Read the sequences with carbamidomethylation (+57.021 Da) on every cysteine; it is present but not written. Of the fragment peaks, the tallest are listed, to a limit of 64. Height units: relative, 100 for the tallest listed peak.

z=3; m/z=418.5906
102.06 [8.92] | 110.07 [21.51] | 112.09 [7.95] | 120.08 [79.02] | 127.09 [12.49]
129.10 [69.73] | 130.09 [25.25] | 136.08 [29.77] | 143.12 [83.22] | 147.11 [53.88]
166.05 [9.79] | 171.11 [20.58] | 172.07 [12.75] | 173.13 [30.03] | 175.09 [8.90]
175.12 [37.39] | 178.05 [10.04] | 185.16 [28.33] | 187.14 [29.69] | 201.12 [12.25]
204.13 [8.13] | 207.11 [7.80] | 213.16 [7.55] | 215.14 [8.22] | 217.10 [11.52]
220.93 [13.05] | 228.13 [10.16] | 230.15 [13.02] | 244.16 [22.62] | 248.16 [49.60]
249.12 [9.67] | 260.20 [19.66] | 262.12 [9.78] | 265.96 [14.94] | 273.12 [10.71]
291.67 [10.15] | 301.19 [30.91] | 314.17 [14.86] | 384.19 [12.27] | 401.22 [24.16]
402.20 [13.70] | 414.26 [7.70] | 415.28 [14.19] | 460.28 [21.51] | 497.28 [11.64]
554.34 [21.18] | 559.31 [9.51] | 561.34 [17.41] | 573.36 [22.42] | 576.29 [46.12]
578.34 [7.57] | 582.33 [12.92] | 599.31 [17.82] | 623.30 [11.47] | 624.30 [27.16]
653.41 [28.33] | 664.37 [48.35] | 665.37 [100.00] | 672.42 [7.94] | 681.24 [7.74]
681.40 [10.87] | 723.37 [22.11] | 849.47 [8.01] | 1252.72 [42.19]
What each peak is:
102.06 immonium E
112.09 immonium R-NH3
129.10 y1-H2O
130.09 y1-NH3
147.11 y1
260.20 y2
291.67 b5²⁺
460.28 y4
554.34 a5
573.36 y5
582.33 b5
653.41 a6
672.42 y6
681.40 b6
Best match: RKEPAVIAEIK, probability 99%
Formula: C56H100N16O16; Theoretical neutral mass: 1252.7503 Da; Mass error: -0.3 ppm; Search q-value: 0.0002; Observed mass: 1252.750 Da

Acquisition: Proteins were proteolysed with trypsin. The peak lists were processed by MaxQuant, which moves fragments of known charge to their 1+ m/z.